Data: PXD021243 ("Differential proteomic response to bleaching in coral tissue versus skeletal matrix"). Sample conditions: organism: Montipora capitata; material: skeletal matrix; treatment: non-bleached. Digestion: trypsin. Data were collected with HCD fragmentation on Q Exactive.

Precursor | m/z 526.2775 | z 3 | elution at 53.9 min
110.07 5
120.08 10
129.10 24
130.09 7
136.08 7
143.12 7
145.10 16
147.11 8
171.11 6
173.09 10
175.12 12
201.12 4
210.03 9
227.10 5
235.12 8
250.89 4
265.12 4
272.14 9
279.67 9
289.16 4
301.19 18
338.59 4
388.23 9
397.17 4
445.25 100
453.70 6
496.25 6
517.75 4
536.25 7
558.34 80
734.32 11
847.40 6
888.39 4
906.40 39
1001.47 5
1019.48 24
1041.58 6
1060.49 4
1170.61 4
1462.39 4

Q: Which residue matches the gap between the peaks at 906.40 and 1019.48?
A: That is a gap of 113.08, so it matches leucine or isoleucine (L/I) (residue mass 113.08).

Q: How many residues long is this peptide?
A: 15 residues long.

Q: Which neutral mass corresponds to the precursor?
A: Subtract 1.00728 from the m/z and multiply the result by 3: 1575.811 Da.

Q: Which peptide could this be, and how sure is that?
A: TAPHEPTDGIIGVNR (0.99)

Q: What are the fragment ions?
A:
H immonium	110.07
internal-GI-CO	143.12
a2	145.10
internal-GI	171.11
b2	173.09
y1	175.12
internal-EP	227.10
internal-PH	235.12
y2-NH3	272.14
y5²⁺	279.67
y2	289.16
y3	388.23
y4	445.25
b9²⁺	453.70
b5	536.25
y5	558.34
b9-H2O	888.39
b9	906.40
b10-H2O	1001.47
b10	1019.48
y10	1041.58
y11	1170.61

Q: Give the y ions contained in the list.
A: y1, y2, y3, y4, y5, y10 and y11.

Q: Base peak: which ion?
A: Identity of m/z 445.25: y4 - the last 4 residues (GVNR), charge 1+.